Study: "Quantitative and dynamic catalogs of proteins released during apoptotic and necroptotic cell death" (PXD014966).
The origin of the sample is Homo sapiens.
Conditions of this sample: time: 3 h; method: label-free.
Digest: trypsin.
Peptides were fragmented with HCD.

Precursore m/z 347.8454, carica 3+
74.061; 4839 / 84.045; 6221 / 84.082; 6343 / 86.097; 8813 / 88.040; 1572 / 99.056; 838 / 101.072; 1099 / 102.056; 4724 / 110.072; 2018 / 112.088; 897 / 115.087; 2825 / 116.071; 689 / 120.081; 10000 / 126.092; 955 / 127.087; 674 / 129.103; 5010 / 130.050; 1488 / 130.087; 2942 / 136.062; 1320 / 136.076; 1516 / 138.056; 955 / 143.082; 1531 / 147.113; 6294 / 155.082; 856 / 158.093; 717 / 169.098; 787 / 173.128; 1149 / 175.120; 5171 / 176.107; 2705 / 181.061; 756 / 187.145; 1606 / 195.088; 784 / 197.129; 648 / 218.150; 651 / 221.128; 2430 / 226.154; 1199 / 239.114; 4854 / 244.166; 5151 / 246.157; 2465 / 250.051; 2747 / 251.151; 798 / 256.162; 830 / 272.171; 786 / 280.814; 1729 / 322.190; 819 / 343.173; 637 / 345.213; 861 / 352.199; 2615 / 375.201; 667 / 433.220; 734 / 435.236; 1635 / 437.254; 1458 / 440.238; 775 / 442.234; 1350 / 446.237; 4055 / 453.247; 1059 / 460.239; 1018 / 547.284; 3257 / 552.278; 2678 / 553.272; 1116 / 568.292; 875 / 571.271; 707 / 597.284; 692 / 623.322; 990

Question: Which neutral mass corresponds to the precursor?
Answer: 1040.514 Da, calculated as (m/z − 1.00728) × 3.

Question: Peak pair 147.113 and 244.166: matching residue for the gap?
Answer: The residue matching the gap of 97.053 is proline (P), residue mass 97.053.

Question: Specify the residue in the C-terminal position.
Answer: That is lysine (K).

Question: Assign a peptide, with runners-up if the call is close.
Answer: THLTEDTPK
Match confidence: 0.99
Lower-ranked matches: nothing close

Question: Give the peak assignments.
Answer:
74.06	y1^2+
84.05	immonium E-18
84.08	immonium K-17
86.10	immonium L/I
88.04	immonium D
102.06	immonium E
110.07	immonium H
129.10	y1-18
130.09	y1-17
147.11	y1
226.15	y2-18
239.11	b2
244.17	y2
345.21	y3
352.20	b3
435.24	b4-18
442.23	y4-18
453.25	b4
460.24	y4
571.27	y5-18

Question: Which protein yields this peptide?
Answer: Sterol-4-alpha-carboxylate 3-dehydrogenase, decarboxylating (NSDHL, Q15738), residues 16 to 24.

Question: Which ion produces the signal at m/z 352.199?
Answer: Peak at m/z 352.199, assigned b3: the first 3 residues (THL), charge 1+.

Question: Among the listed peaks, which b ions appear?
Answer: b2, b3 and b4.